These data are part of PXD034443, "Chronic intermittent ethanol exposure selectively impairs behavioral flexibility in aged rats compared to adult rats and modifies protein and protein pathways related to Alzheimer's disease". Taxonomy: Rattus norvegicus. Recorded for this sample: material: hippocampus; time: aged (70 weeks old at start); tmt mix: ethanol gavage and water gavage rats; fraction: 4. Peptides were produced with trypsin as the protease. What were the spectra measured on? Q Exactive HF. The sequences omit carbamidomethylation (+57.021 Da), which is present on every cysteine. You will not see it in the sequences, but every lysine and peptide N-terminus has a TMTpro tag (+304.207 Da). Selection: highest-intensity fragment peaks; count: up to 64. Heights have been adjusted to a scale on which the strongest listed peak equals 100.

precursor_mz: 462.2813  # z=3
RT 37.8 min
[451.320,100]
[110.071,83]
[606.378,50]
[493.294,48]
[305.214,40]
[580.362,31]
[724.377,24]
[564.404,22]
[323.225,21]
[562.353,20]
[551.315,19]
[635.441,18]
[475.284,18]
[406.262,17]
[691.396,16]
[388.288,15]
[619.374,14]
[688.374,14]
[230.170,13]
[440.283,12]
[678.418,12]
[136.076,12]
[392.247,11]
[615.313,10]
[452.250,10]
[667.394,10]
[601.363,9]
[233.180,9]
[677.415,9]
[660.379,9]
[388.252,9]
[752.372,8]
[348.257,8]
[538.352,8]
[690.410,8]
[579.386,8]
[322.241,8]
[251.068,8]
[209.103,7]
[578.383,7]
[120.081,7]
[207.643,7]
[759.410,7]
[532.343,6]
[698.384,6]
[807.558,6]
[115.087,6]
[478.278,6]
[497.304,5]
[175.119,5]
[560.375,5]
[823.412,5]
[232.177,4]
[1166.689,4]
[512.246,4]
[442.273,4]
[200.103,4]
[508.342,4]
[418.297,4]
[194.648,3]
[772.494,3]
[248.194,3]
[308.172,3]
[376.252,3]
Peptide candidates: {"TSLAQEK": "98%"}
Modified residues: only the fixed ones
Elemental formula: C48[13C]14H107N11[15N]4O19
Error: +0.1 ppm
Matched intensity: 41%
Backbone bonds with an ion: 6 of 6
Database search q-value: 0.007
Source protein: Glutamyl aminopeptidase (Enpep, P50123)
Location: 801-807
Observed mass: 1383.822 Da
Fragment assignments:
451.320 y1
580.362 y2
406.262 b1
493.294 b2
606.378 b3
677.415 b4
562.353 y2-H2O
690.410 y3-H2O
691.396 y3-NH3
475.284 b2-H2O
578.383 a3
305.214 whole tag